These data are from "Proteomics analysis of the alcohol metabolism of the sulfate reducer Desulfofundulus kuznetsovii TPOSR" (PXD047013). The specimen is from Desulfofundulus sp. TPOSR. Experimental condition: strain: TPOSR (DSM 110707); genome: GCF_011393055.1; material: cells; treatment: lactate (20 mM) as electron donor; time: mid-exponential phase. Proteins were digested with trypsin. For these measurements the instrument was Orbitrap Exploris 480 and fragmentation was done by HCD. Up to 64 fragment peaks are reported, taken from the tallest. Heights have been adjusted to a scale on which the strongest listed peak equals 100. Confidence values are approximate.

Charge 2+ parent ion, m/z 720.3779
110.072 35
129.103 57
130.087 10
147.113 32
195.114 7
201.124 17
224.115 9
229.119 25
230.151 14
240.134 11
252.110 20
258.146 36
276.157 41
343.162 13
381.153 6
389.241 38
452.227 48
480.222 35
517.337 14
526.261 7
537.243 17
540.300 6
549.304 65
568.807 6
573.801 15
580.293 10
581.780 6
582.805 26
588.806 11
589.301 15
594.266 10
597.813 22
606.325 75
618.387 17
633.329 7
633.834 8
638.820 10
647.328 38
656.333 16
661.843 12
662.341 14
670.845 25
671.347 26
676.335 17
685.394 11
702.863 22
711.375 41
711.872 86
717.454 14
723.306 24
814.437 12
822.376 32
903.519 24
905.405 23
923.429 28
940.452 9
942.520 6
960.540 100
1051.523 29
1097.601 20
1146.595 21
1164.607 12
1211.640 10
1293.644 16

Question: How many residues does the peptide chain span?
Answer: 13 residues in total.

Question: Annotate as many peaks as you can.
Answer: 110.072 = immonium H; 129.103 = y1-H2O; 130.087 = y1-NH3; 147.113 = y1; 201.124 = a2; 224.115 = internal NH-CO; 229.119 = b2; 230.151 = internal TK; 252.110 = internal NH; 258.146 = y2-H2O; 276.157 = y2; 343.162 = b3; 381.153 = internal ENH; 389.241 = y3; 452.227 = a4; 480.222 = b4; 517.337 = y4; 526.261 = b10^2; 537.243 = b5; 540.300 = y10-H2O^2; 549.304 = y10^2; 573.801 = b11-H2O^2; 582.805 = b11^2; 594.266 = b6; 597.813 = y11-NH3^2; 606.325 = y11^2; 618.387 = y5; 638.820 = b12-NH3^2; 647.328 = b12^2; 661.843 = y12-H2O^2; 662.341 = y12-H2O^2 13C; 670.845 = y12^2; 671.347 = y12^2 13C; 711.375 = p-H2O^2; 711.872 = p-NH3^2; 717.454 = y6; 723.306 = b7; 822.376 = b8; 903.519 = y8; 923.429 = b9; 960.540 = y9; 1051.523 = b10; 1097.601 = y10; 1146.595 = b11-H2O; 1164.607 = b11; 1211.640 = y11; 1293.644 = b12

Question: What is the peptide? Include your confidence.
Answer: VENHGGEVTKLEK
Match confidence: 90%
Runners-up: -

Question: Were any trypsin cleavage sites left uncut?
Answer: 1 found, after K10.

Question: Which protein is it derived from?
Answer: Small ribosomal subunit protein bS6 (rpsF, A0A1M6D3X8, Desulfofundulus thermosubterraneus), residues 30 to 42.

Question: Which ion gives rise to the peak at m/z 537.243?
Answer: mz=537.243; ion=b5; description=the first 5 residues (VENHG), charge 1+

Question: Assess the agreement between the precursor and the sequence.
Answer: The deviation from the calculated m/z of 720.3781 is -0.2 ppm.